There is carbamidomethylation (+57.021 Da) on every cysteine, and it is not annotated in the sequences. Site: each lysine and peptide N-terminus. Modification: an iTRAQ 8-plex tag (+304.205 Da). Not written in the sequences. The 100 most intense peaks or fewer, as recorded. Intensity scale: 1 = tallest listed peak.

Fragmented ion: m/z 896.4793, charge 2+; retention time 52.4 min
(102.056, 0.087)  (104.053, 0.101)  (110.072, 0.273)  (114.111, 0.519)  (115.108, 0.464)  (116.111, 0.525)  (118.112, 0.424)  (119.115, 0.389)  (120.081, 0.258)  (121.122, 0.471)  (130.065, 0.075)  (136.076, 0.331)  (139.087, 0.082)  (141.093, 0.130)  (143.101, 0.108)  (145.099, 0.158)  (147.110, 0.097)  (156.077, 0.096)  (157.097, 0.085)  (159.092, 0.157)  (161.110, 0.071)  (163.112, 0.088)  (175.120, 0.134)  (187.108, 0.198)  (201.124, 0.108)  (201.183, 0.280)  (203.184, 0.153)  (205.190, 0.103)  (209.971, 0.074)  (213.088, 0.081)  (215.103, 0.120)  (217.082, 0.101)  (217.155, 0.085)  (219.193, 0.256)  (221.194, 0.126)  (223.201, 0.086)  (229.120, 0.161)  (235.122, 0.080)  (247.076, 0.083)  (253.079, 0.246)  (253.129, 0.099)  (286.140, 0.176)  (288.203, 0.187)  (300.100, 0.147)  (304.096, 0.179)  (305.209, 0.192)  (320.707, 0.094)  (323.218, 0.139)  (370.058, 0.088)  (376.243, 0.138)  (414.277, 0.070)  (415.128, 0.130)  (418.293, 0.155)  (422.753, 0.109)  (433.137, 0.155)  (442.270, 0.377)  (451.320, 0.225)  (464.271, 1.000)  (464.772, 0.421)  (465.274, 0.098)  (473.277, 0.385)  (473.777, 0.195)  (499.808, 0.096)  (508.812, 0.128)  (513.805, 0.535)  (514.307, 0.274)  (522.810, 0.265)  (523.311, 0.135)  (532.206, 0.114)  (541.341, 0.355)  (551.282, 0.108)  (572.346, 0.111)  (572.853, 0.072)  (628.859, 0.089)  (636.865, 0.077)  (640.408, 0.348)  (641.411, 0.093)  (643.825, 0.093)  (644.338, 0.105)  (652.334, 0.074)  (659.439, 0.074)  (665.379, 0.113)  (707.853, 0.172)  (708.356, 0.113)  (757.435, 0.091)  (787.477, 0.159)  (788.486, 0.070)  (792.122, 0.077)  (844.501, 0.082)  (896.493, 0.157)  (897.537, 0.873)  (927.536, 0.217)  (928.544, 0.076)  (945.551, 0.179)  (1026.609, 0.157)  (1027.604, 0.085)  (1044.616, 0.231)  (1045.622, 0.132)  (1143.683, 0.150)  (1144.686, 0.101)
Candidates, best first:
* HVVFGTVVEGMDVV (near certain, 99%)
Precursor mass error: -5.8 ppm; Share of listed intensity explained: 45%; Bonds covered: 11 of 13; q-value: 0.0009; Precursor neutral mass: 1790.944 Da; Stretches of unproven order: M11-D12
Fragment assignments:
immonium E: 102.056
immonium M: 104.053
immonium H: 110.072
tag reporter: 114.111
tag reporter: 115.108
tag reporter: 116.111
tag reporter: 118.112
tag reporter: 119.115
tag reporter: 121.122
y2+: 217.155
internal-VEG: 286.140
internal-GMD: 304.096
a1+: 414.277
internal-EGMD: 433.137
b1+: 442.270
b7-H2O++: 513.805
b7-H2O++ iso1: 514.307
b7++: 522.810
b7++ iso1: 523.311
b2+: 541.341
b8++: 572.346
b8++ iso1: 572.853
b9++: 636.865
b3+: 640.408
b3+ iso1: 641.411
b10++: 665.379
b4+: 787.477
b4+ iso1: 788.486
b5+: 844.501
b6-H2O+: 927.536
b6-H2O+ iso1: 928.544
b6+: 945.551
b7-H2O+: 1026.609
b7-H2O+ iso1: 1027.604
b7+: 1044.616
b7+ iso1: 1045.622
b8+: 1143.683
b8+ iso1: 1144.686

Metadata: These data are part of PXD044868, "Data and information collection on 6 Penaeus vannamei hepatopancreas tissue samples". Taxon: Penaeus vannamei. Sample conditions: material: hepatopancreas; treatment: white spot syndrome virus infection; time: 12 h post infection. The peptides come from proteins digested with trypsin. The measurements were made on Q Exactive HF.